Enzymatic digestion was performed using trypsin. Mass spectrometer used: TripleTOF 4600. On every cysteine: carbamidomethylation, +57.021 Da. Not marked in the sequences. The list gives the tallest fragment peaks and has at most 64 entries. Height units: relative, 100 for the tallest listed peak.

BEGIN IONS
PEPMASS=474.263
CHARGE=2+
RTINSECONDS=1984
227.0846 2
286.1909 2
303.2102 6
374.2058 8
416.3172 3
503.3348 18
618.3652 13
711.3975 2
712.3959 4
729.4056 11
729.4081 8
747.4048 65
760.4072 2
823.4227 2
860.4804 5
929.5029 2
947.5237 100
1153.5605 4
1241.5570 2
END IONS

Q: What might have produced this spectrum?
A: SIEDSLKR
P(correct): 99%
Alternatives: none in contention

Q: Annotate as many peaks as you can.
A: 947.5237 (parent); 747.4048 (y6); 503.3348 (y4); 618.3652 (y5); 729.4056 (y6-H2O); 374.2058 (y6^2); 303.2102 (y2); 860.4804 (y7); 286.1909 (y2-NH3)